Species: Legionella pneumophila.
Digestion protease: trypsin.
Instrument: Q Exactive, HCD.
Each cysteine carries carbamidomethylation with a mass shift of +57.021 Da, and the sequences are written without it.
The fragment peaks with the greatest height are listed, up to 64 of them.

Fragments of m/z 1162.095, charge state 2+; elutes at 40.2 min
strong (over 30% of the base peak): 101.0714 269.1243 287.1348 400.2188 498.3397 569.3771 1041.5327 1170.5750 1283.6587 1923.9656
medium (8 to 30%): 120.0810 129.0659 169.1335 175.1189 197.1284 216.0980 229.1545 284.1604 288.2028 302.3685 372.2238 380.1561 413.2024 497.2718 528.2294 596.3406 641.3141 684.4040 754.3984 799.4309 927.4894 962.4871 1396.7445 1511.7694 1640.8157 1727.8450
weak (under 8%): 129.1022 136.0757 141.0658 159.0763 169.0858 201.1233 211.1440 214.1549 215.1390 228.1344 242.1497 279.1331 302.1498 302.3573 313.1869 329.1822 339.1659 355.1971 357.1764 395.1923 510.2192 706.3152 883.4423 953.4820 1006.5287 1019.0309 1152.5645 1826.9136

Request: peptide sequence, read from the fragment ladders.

Precursor m/z 1162.095, charge 2+, neutral mass 2322.175 Da.

y series, C-terminal residue first, counted from water plus a proton (19.018):
y1 175.1189: +156.1011 = R
y2 288.2028: +113.0839 = L/I
y4 498.3397: +210.1369 = perhaps L/I + P (order unknown)
y5 569.3771: +71.0374 = A
y6 684.4040: +115.0269 = D
y7 799.4309: +115.0269 = D
y8 927.4894: +128.0585 = Q
y9 1041.5327: +114.0433 = N
y10 1170.5750: +129.0423 = E
y11 1283.6587: +113.0837 = L/I
y12 1396.7445: +113.0858 = L/I
y13 1511.7694: +115.0249 = D
y14 1640.8157: +129.0463 = E
y15 1727.8450: +87.0293 = S
y16 1826.9136: +99.0686 = V
y17 1923.9656: +97.0520 = P
Subtract the last y ion from the whole peptide (MH+): 399.22 = an unread stretch

b ladder (N-terminus first), start = proton (1.007):
b2 159.0763: +158.0690 = perhaps A + S, or G + T (order unknown)
b3 287.1348: +128.0585 = Q
b4 400.2188: +113.0840 = L/I
b5 497.2718: +97.0530 = P
b6 596.3406: +99.0688 = V

These singly charged ions give only part of the sequence: (158.0690 Da)QLPVSEDLLENQDDA(210.1369 Da)LR. I and L are not distinguished.

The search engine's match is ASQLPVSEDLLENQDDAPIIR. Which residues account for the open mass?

158.0690: AS, 158.069 by calculation
210.1369: PI, 210.137 by calculation
Peptide mass: 2322.170 Da (calculated).

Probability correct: 0.99
Annotated peaks: y1 = 175.12; y2 = 288.20; y4 = 498.34; y5 = 569.38; y6 = 684.40; y7 = 799.43; y8 = 927.49; y9 = 1041.53; y10 = 1170.58; y11 = 1283.66; y12 = 1396.74; y13 = 1511.77; y14 = 1640.82; y15 = 1727.85; y16 = 1826.91; y17 = 1923.97; y17(2+) = 962.49; y18(2+) = 1019.03; b2 = 159.08; b3 = 287.13; b4 = 400.22; b5 = 497.27; b6 = 596.34; y10-18 = 1152.56; y17-18(2+) = 953.48; b2-18 = 141.07; b3-18 = 269.12; a4 = 372.22; internal-PV-28 = 169.13; internal-PV = 197.13; internal-LP = 211.14; internal-QL-28 = 214.15; internal-SQ = 216.10; internal-QL = 242.15; internal-PVS = 284.16; internal-SQL = 329.18; internal-LEN-18 = 339.17; internal-LEN = 357.18; internal-PVSE = 413.20; internal-PVSED = 528.23; internal-PVSEDL = 641.31; imm(Q) = 101.07